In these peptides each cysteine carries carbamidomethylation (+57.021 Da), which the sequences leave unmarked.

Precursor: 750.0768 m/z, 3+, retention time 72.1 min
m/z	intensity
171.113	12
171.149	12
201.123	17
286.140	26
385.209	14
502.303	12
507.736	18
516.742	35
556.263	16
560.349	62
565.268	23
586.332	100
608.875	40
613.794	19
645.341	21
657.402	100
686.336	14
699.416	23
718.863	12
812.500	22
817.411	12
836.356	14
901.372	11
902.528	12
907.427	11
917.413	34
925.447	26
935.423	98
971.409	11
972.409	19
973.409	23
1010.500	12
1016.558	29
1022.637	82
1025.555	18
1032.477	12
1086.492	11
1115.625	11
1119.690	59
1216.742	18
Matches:
  SPSDPAHGSVPPPPLLIPAAATR (90%)
Modifications: none
Matched intensity: 72%
Peaks accounted for:
502.30: internal-PPPPL
507.74: b11-H2O++
516.74: b11++
556.26: b12-H2O++
560.35: y11++
565.27: b12++
586.33: y6
608.88: y12++
613.79: b13++
657.40: y13++
699.42: y7
718.86: b15++
812.50: y8
836.36: b9
907.43: a10
917.41: b10-H2O
935.42: b10
1022.64: y10
1032.48: b11
1119.69: y11
1216.74: y12

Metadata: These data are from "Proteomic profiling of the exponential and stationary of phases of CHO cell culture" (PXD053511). Source species: Cricetulus griseus. Conditions of this sample: strain: CHO-K1GS (non-antibody producing); material: cell pellet; medium: CD FortiCHO with 4 mM L-glutamine; treatment: cycloheximide before harvest; dose: 100 µg/ml for 5 min; time: 96 h (exponential phase). The peptides come from proteins digested with trypsin. Fragmentation was carried out by HCD, with Orbitrap Eclipse as the instrument.